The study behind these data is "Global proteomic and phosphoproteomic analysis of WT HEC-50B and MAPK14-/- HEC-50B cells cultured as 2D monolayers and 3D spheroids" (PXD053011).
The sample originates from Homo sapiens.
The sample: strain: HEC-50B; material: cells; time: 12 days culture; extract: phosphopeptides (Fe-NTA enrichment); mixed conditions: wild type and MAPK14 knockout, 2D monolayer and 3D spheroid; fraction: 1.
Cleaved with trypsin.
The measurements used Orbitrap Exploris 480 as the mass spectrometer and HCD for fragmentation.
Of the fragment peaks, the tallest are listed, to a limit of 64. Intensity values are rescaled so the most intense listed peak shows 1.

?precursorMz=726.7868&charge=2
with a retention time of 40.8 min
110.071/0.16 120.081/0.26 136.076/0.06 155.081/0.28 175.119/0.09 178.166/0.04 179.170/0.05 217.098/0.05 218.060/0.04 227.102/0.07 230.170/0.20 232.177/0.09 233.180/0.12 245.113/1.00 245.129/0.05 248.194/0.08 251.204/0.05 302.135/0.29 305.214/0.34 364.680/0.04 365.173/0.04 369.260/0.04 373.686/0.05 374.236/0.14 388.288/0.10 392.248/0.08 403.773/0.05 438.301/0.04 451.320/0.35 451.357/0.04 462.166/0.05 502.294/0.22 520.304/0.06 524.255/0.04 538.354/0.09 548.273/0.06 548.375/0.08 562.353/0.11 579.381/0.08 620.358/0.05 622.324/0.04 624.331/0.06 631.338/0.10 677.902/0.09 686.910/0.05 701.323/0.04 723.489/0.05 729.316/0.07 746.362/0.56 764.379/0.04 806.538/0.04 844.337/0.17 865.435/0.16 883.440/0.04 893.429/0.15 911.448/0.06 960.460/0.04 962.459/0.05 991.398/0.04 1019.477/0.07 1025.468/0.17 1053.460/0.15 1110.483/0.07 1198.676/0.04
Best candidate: (+304.21)-S(+79.97)QEDFC(+57.02)GPE, 99%
Molecular formula: C51[13C]7H87N12[15N]2O25PS; Theoretical neutral mass: 1451.5601 Da; Mass error: -0.7 ppm; Protein: Denticleless protein homolog (DTL, Q9NZJ0); Residues: 717-725; Termini: one end was not made by the enzyme; Stretches of unproven order: S1-E3, P8-E9
Peak labels: 120.081 = immonium F | 155.081 = internal GP | 218.060 = internal C(+57.02)G | 227.102 = y2-H2O | 245.113 = y2 | 302.135 = y3 | 305.214 = cleaved tag | 462.166 = y4 | 502.294 = b2-H3PO4 | 631.338 = b3-H3PO4 | 701.323 = a3 | 729.316 = b3 | 746.362 = b4-H3PO4 | 844.337 = b4 | 893.429 = b5-H3PO4 | 991.398 = b5 | 1053.460 = b6-H3PO4 | 1110.483 = b7-H3PO4